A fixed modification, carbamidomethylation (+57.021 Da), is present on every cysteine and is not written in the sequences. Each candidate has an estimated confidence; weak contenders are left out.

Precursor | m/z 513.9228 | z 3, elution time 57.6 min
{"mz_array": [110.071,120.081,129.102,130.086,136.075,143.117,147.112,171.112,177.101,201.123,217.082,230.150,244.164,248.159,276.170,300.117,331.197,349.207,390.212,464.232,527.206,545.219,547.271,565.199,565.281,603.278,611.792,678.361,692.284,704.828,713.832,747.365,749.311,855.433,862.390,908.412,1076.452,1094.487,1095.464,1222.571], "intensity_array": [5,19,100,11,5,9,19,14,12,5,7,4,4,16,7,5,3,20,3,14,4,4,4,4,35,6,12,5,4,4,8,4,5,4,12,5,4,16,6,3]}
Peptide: IGFKGEDDLTDTTK (0.99)
Chemical formula: C66H106N16O26
Calculated mass: 1538.7464 Da
Precursor error: +0.1 ppm
Precursor neutral mass: 1538.747 Da
Residues the ladder does not order: G5-E6
Peak labels: 120.081: immonium F | 129.102: y1-H2O | 130.086: y1-NH3 | 143.117: a2 | 147.112: y1 | 171.112: b2 | 217.082: internal TD | 230.150: y2-H2O | 248.159: y2 | 276.170: internal FK | 331.197: y3-H2O | 349.207: y3 | 390.212: internal GFKG | 464.232: y4 | 547.271: y5-H2O | 565.281: y5 | 603.278: y11-NH3²⁺ | 611.792: y11²⁺ | 678.361: y6 | 704.828: y13-H2O²⁺ | 713.832: y13²⁺ | 747.365: b7 | 862.390: b8 | 908.412: y8 | 1094.487: y10 | 1222.571: y11

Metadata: Proteolytic enzyme: trypsin. Acquisition details: instrument Q Exactive, fragmentation HCD.